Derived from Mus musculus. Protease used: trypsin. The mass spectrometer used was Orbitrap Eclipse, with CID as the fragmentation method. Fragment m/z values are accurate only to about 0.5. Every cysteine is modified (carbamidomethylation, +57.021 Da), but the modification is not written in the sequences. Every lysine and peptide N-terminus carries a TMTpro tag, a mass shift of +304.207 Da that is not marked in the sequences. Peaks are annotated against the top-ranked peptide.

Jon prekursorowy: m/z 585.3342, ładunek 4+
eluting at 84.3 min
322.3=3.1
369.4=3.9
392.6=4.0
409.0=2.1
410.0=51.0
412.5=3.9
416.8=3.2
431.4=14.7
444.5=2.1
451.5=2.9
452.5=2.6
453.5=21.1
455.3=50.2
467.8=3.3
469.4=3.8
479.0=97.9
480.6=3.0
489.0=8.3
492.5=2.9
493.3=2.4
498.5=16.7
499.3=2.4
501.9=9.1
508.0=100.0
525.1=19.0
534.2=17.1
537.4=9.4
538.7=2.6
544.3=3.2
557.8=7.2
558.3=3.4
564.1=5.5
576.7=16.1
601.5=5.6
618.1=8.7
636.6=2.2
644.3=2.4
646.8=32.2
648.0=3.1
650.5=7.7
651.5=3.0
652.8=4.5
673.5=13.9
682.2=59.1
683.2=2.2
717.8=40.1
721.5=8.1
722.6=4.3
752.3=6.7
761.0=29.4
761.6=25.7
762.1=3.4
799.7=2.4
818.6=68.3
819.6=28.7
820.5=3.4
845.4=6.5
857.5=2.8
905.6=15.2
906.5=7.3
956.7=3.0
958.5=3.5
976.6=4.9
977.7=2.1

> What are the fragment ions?
322.3: y2 +FR | 537.4: y4 +QS | 650.5: y5 +I | 721.5: y6 +A | 818.6: y7 +P | 410.0: y7(2+) | 905.6: y8 +S | 453.5: y8(2+) | 976.6: y9 +A | 489.0: y9(2+) | 525.1: b4(2+) | 618.1: b5(2+) +W | 646.8: b6(2+) +G | 682.2: b7(2+) +A | 717.8: b8(2+) +A | 761.0: b9(2+) +S | 651.5: y5 iso1 | 722.6: y6 iso1 | 819.6: y7 iso1 | 906.5: y8 iso1 | 977.7: y9 iso1

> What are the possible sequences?
KPVDWGAASPAIQSFR
Match confidence: almost certain, 99%

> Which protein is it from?
Gamma-crystallin S (Crygs, O35486), residues 159 to 174.

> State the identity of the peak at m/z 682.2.
m/z 682.2 is labelled b7(2+), which refers to the first 7 residues (KPVDWGA), charge 2+.

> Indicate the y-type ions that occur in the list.
y2, y4, y5, y6, y7, y8 and y9.

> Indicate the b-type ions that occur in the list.
b4, b5, b6, b7, b8 and b9.